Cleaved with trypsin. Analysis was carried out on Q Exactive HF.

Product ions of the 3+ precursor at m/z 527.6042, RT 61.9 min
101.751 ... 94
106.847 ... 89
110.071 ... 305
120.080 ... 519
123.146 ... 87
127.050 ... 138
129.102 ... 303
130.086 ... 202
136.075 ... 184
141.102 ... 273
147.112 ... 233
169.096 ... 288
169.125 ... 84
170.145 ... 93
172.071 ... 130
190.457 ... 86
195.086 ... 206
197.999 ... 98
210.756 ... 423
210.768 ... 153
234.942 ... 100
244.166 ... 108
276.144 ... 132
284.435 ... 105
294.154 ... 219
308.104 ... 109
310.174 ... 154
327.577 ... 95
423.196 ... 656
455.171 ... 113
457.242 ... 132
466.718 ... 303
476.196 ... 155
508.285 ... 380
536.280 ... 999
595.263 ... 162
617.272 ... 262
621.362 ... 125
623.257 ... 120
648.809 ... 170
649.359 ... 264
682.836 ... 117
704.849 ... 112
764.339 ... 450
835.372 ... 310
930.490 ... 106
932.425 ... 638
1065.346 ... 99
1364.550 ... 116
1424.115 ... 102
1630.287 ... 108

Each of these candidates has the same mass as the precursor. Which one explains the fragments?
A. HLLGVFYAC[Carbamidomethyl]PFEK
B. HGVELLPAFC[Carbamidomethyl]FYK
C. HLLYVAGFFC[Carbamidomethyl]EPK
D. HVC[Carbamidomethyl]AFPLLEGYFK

Option B, HGVELLPAFC[Carbamidomethyl]FYK. Per candidate, the matched b and y ions number 1 for A, 13 for B, 2 for C and 2 for D.

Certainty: secure, 99%
Fragment assignments: 147.112: y1; 310.174: y2; 457.242: y3; 617.272: y4; 764.339: y5; 835.372: y6; 932.425: y7; 466.718: y7++; 195.086: b2; 294.154: b3; 423.196: b4; 536.280: b5; 649.359: b6; 129.102: y1-H2O; 130.086: y1-NH3; 276.144: b3-H2O; 508.285: a5; 141.102: PA-CO internal; 169.096: PA internal; 308.104: FC[Carbamidomethyl] internal; 455.171: FC[Carbamidomethyl]F internal; 476.196: PAFC[Carbamidomethyl] internal; 623.257: PAFC[Carbamidomethyl]F internal; 110.071: H immonium; 120.080: F immonium; 136.075: Y immonium